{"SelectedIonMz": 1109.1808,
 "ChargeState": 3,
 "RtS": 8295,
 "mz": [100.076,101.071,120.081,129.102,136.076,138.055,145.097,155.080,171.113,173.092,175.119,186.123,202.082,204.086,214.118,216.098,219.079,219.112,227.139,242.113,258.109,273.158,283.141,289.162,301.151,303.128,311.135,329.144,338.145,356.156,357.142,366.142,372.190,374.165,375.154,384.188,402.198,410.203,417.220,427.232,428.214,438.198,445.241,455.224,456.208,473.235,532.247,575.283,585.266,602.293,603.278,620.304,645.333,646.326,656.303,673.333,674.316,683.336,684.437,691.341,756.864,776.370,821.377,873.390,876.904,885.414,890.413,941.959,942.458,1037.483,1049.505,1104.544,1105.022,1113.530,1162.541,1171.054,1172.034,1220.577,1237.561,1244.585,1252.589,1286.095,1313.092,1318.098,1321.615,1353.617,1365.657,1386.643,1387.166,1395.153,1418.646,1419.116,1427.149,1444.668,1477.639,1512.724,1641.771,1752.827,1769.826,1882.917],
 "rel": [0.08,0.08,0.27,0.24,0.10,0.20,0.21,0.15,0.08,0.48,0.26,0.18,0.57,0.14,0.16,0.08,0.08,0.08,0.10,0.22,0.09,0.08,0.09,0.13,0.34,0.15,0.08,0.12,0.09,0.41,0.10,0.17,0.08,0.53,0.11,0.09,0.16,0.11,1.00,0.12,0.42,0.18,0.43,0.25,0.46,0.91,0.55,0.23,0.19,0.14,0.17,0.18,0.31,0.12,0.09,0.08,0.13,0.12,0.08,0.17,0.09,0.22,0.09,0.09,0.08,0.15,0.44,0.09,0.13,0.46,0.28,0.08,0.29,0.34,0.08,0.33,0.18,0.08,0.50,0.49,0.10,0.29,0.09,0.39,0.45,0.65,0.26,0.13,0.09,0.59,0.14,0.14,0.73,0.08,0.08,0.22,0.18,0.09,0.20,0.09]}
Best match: ATSNVFAM(+15.99)FDQSQIQEFKEAFNMIDQNR
Confidence in the match: almost certain, 99%
PTMs: oxidation on M8
Matched intensity: 80%
Cleavages seen: 23 of 27
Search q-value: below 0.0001
Residues the ladder does not order: A1-T2, S3-N4, S12-Q13, E19-A20
Fragment ions: 175.119 -> y1, 289.162 -> y2, 417.220 -> y3, 532.247 -> y4, 645.333 -> y5, 776.370 -> y6, 890.413 -> y7, 1037.483 -> y8, 1237.561 -> y10, 1365.657 -> y11, 683.336 -> y11^2+, 1512.724 -> y12, 756.864 -> y12^2+, 1641.771 -> y13, 1769.826 -> y14, 885.414 -> y14^2+, 1882.917 -> y15, 941.959 -> y15^2+, 1049.505 -> y17^2+, 1113.530 -> y18^2+, 1171.054 -> y19^2+, 1244.585 -> y20^2+, 1318.098 -> y21^2+, 1353.617 -> y22^2+, 1427.149 -> y23^2+, 173.092 -> b2, 374.165 -> b4, 473.235 -> b5, 620.304 -> b6, 691.341 -> b7, 873.390 -> y7-17, 876.904 -> y14-17^2+, 1105.022 -> y18-17^2+, 1162.541 -> y19-17^2+, 1286.095 -> y21-64^2+, 1321.615 -> y22-64^2+, 1395.153 -> y23-64^2+, 1418.646 -> y23-17^2+, 155.080 -> b2-18, 242.113 -> b3-18, 356.156 -> b4-18, 357.142 -> b4-17, 455.224 -> b5-18, 456.208 -> b5-17, 602.293 -> b6-18, 603.278 -> b6-17, 673.333 -> b7-18, 674.316 -> b7-17, 145.097 -> a2, 445.241 -> a5, 186.123 -> int NV-28, 202.082 -> int SN, 214.118 -> int NV, 216.098 -> int QS, 219.079 -> int AM(+15.99), 219.112 -> int FA, 258.109 -> int QE, 283.141 -> int SNV-18, 301.151 -> int SNV, 303.128 -> int TSN, 402.198 -> int TSNV, 101.071 -> imm. Q, 120.081 -> imm. F, 942.458 -> y15^2+ M+1

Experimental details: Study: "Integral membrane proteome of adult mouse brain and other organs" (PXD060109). Taxon: Mus musculus. Sample conditions: genotype: wild type; material: bladder; extract: integral membrane fraction (carbonate-extracted); time: adult. Enzymatic digestion was performed using trypsin.